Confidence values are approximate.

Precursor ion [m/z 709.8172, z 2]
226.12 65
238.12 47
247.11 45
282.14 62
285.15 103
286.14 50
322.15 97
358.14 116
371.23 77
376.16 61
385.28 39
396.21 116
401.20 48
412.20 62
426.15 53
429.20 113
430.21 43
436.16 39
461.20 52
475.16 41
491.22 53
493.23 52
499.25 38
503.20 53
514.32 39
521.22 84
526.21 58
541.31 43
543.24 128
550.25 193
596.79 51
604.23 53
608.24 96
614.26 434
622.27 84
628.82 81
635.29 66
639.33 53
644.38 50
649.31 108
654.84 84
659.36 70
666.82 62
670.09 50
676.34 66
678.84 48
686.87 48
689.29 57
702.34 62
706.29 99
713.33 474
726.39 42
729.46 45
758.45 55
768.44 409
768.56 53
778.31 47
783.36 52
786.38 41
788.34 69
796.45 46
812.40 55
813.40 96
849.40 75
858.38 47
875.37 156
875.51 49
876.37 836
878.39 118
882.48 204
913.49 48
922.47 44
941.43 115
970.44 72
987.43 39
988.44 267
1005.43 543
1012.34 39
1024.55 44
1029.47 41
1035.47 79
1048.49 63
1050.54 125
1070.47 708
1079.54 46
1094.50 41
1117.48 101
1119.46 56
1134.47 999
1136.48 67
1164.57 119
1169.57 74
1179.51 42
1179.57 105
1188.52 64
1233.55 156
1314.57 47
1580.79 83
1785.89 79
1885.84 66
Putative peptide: NAVEEYVYEM(ox)R - almost certain
PTMs: oxidation on M10; Chemical formula: C61H91N15O22S; Monoisotopic mass: 1417.6184 Da; Cleavages seen: 7 of 10; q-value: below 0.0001; From protein: Heat shock 70 kDa protein 4 (HSPA4, P34932); Position in protein: 619-629; Organism: Homo sapiens; Measured neutral mass: 1417.620 Da; Order not fixed by the main ion series: N1-A2, Y8-E9, M10-R11
Peak identities: 285.15 = b3; 322.15 = y2; 521.22 = int VEEY; 526.21 = b5-NH3; 543.24 = b5; 614.26 = y4; 706.29 = b6; 713.33 = y5; 788.34 = b7-NH3; 858.38 = y6-H2O; 876.37 = y6; 941.43 = y7-CH4SO; 987.43 = y7-H2O; 1005.43 = y7; 1070.47 = y8-CH4SO; 1134.47 = y8; 1233.55 = y9
Apparently also in the isolation window: EGLELPEDEEEK, 2+, precursor 708.82. Ions: 639.33 = b6; 778.31 = y6; 988.44 = y8; 1117.48 = y9

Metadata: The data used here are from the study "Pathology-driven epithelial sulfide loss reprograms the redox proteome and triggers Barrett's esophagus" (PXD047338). This one is from Homo sapiens. Sample conditions: material: esophageal biopsy. Proteolysis: trypsin. Spectrometer: timsTOF Pro 2.